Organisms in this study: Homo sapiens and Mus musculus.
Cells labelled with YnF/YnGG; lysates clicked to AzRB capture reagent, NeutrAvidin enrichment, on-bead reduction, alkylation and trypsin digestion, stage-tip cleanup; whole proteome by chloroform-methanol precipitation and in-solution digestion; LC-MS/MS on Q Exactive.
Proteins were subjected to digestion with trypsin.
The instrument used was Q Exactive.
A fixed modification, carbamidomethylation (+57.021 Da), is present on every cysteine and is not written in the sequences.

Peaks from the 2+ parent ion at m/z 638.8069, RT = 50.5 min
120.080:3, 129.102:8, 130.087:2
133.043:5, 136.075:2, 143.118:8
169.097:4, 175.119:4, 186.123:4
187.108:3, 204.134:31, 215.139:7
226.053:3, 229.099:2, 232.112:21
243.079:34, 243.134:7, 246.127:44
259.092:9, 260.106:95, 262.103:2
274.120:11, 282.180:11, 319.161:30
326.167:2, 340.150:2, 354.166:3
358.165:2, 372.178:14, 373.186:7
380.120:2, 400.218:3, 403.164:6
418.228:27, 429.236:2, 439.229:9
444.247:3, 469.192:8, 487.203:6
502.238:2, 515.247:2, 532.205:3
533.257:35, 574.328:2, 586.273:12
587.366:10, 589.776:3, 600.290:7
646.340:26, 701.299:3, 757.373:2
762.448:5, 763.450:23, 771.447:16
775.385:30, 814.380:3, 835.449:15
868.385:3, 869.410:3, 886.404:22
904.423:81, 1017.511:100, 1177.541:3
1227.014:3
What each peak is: 204.134 is y2 +GK; 319.161 is y3 +D; 418.228 is y4 +V; 533.257 is y5 +D; 646.340 is y6 +I; 775.385 is y7 +E; 904.423 is y8 +E; 1017.511 is y9 +I; 1177.541 is y10 +C; 260.106 is b2 +VC; 373.186 is b3 +I; 502.238 is b4 +E; 129.102 is y1-H2O; 130.087 is y1-NH3; 186.123 is y2-H2O; 187.108 is y2-NH3; 400.218 is y4-H2O; 515.247 is y5-H2O; 757.373 is y7-H2O; 886.404 is y8-H2O; 232.112 is a2; 215.139 is IE-CO internal; 243.134 is IE internal; 246.127 is CI-CO internal; 259.092 is EE internal; 274.120 is CI internal; 354.166 is IEE-H2O internal; 372.178 is IEE internal; 403.164 is CIE internal; 487.203 is EEID internal; 532.205 is CIEE internal; 133.043 is imm C(cam)
ID: VCIEEIDVDGK, near certain, 99%
Modifications: only the fixed ones
Chemical formula: C53H89N13O21S
Monoisotopic mass: 1275.6017 Da
Mass error: -1.9 ppm
Backbone bonds with an ion: 9 of 10
Peptide ends: one end was not made by the enzyme